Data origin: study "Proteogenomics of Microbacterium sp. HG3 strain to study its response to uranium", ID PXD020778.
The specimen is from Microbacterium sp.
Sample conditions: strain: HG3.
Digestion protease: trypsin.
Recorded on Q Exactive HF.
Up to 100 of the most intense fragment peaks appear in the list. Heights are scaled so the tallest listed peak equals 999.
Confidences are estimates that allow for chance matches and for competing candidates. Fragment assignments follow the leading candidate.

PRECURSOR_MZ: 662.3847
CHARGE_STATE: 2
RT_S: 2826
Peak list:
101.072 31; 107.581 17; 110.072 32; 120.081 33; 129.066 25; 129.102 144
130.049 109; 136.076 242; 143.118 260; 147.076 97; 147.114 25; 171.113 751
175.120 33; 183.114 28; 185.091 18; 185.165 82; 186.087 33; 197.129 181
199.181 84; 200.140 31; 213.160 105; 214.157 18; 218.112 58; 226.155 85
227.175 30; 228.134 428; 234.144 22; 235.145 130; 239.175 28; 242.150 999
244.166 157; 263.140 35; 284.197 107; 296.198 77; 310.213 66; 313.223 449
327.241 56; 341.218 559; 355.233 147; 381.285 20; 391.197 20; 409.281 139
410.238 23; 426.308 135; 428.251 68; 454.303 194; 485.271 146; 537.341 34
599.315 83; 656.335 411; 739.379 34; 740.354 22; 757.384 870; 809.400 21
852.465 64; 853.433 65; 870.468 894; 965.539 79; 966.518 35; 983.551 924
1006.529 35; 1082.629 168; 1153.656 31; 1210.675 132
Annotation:
147.11: y1
244.17: y2
428.25: y4
485.27: y5
599.32: y6
656.34: y7
757.38: y8
870.47: y9
983.55: y10
1082.63: y11
1153.66: y12
1210.68: y13
171.11: b2
242.15: b3
341.22: b4
454.30: b5
129.10: y1-18
226.16: y2-18
410.24: y4-18
739.38: y8-18
740.35: y8-17
852.47: y9-18
965.54: y10-18
966.52: y10-17
143.12: a2
214.16: a3
313.22: a4
426.31: a5
101.07: internal-GA-28
129.07: internal-GA
185.09: internal-PS
185.17: internal-VL-28
199.18: internal-LL-28
213.16: internal-VL
227.18: internal-LL
228.13: internal-GAV
284.20: internal-AVL
Call: IGAVLLTGNGPSPK (prob. 99%)
Modified residues: none; Elemental formula: C59H102N16O18; Monoisotopic mass: 1322.7558 Da; Error: -0.7 ppm; Intensity explained: 83%; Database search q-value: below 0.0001; Measured neutral mass: 1322.755 Da